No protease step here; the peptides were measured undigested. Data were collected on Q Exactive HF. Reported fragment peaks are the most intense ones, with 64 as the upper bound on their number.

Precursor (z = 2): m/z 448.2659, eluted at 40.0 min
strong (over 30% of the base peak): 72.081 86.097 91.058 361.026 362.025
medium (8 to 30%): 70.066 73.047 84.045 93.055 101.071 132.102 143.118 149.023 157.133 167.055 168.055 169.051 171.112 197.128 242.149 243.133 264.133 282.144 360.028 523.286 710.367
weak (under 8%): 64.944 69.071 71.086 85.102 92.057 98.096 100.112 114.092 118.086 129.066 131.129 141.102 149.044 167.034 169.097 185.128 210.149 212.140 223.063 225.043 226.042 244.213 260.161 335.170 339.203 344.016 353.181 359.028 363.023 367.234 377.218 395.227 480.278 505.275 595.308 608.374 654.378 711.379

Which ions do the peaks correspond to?
132.102 y1+ +I | 260.161 y2+ +Q | 654.378 y6+ | 171.112 b2+ +VA | 242.149 b3+ +A | 339.203 b4+ +P | 523.286 b6+ +PS | 114.092 y1-H2O+ | 243.133 y2-NH3+ | 505.275 b6-H2O+ | 143.118 a2+ | 264.133 int. PPS-H2O | 282.144 int. PPS | 353.181 int. APPS | 395.227 int. PPSI | 70.066 imm P | 72.081 imm V | 84.045 imm Q-NH3 | 86.097 imm L/I | 101.071 imm Q

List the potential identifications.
{"VAAPPSIQI": "99%"}

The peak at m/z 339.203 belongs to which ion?
The ion observed at m/z 339.203 is b4+. It represents the first 4 residues (VAAP), charge 1+.

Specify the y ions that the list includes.
y1, y2 and y6.

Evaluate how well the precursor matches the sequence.
The theoretical value, m/z 448.2660, yields a relative error of -0.2 ppm.

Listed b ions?
b2, b3, b4 and b6.